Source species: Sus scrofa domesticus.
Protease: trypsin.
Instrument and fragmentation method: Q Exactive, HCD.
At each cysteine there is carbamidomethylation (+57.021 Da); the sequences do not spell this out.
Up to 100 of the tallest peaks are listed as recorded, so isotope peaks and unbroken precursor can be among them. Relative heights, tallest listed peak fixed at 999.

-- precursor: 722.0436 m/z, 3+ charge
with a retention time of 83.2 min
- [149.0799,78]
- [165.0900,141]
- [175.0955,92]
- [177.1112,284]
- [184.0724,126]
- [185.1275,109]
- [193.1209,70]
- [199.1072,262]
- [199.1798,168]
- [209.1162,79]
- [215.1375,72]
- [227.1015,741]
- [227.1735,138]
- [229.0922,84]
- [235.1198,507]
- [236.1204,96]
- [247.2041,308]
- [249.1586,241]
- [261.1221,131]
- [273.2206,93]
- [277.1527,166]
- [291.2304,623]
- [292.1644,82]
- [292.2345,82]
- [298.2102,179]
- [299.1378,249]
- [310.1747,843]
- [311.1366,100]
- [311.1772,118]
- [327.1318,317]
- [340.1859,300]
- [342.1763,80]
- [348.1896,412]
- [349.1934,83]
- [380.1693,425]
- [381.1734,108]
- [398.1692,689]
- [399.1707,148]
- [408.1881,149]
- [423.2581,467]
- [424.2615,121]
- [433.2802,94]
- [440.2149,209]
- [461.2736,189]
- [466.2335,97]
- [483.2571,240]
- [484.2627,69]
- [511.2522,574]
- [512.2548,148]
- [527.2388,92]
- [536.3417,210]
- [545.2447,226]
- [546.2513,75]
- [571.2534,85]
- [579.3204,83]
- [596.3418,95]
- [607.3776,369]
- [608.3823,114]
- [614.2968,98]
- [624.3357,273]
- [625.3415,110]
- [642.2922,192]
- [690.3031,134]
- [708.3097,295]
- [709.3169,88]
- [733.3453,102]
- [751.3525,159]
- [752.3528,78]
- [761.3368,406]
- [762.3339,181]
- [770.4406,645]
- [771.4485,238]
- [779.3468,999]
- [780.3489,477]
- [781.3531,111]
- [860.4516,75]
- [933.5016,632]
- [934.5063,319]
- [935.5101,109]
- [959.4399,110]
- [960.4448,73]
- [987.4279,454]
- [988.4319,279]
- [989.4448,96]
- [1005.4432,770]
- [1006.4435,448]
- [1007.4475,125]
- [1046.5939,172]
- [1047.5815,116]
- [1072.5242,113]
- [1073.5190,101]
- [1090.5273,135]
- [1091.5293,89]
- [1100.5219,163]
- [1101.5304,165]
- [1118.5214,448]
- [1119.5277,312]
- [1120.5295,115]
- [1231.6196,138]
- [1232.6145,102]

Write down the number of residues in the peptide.
The peptide is 17 residues long.

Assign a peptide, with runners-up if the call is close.
HPYFYAPELLYYAIIYK, probability 0.99

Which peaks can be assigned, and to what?
  185.1275 int. AI
  199.1072 int. PE-CO
  199.1798 int. LL-CO
  227.1015 int. PE
  227.1735 int. LL
  235.1198 b(2)+
  236.1204 b(2)+ M+1
  249.1586 int. LY-CO
  261.1221 int. PY
  277.1527 int. LY
  292.1644 y(2)-H2O+
  298.2102 int. AII
  299.1378 int. YY-CO
  310.1747 y(2)+
  311.1366 int. YF
  311.1772 y(2)+ M+1
  327.1318 int. YY
  340.1859 int. PEL
  348.1896 int. YAI
  349.1934 int. YAI M+1
  380.1693 b(3)-H2O+
  381.1734 b(3)-H2O+ M+1
  398.1692 int. YYA
  399.1707 int. YYA M+1
  408.1881 int. PYF
  423.2581 y(3)+
  424.2615 y(3)+ M+1
  440.2149 int. LYY
  461.2736 int. YAII
  511.2522 int. LYYA
  512.2548 int. LYYA M+1
  527.2388 b(4)-H2O+
  536.3417 y(4)+
  545.2447 b(4)+
  546.2513 b(4)+ M+1
  571.2534 int. PYFY
  607.3776 y(5)+
  608.3823 y(5)+ M+1
  642.2922 int. PYFYA
  690.3031 b(5)-H2O+
  708.3097 b(5)+
  709.3169 b(5)+ M+1
  751.3525 a(6)+
  752.3528 a(6)+ M+1
  761.3368 b(6)-H2O+
  762.3339 b(6)-H2O+ M+1
  770.4406 y(6)+
  771.4485 y(6)+ M+1
  779.3468 b(6)+
  780.3489 b(6)+ M+1
  781.3531 b(6)+ M+2
  933.5016 y(7)+
  934.5063 y(7)+ M+1
  935.5101 y(7)+ M+2
  987.4279 b(8)-H2O+
  988.4319 b(8)-H2O+ M+1
  1005.4432 b(8)+
  1006.4435 b(8)+ M+1
  1007.4475 b(8)+ M+2
  1046.5939 y(8)+
  1090.5273 a(9)+
  1091.5293 a(9)+ M+1
  1100.5219 b(9)-H2O+
  1101.5304 b(9)-H2O+ M+1
  1118.5214 b(9)+
  1119.5277 b(9)+ M+1
  1120.5295 b(9)+ M+2
  1231.6196 b(10)+
  1232.6145 b(10)+ M+1

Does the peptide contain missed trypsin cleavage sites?
No.

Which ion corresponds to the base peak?
mz=779.3468; ion=b(6)+; description=the first 6 residues (HPYFYA), charge 1+

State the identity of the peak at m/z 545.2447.
That's b(4)+ at m/z 545.2447, in other words the first 4 residues (HPYF), charge 1+.